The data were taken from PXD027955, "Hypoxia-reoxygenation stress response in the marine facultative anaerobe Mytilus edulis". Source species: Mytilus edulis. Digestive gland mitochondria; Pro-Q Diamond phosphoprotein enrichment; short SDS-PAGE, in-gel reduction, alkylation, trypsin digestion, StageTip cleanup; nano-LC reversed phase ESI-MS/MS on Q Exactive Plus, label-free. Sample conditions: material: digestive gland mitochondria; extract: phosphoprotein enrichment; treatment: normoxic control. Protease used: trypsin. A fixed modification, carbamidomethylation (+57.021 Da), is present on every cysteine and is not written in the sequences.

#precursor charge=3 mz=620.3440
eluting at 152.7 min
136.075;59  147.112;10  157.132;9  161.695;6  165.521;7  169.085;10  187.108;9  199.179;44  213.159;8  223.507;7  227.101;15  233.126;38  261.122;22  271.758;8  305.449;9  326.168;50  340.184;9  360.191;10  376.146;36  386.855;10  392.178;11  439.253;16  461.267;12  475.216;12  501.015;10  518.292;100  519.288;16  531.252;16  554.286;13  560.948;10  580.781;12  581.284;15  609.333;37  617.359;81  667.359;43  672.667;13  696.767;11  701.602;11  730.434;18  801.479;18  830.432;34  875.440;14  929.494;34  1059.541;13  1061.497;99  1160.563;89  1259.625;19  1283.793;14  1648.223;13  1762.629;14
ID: LPEVLDYVEAIVGSNIK
Probability correct: 99%
Modifications: none
Calculated monoisotopic mass: 1858.0088 Da
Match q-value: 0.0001
Order not shown by the fragments: L1-E3, L5-D6, S14-I16
Ions assigned:
  136.075 imm. Y
  147.112 y1
  326.168 PEV internal
  340.184 b3
  392.178 LDY internal
  439.253 b4
  461.267 y4
  518.292 y5
  617.359 y6
  667.359 b6
  730.434 y7
  801.479 y8
  830.432 b7
  929.494 b8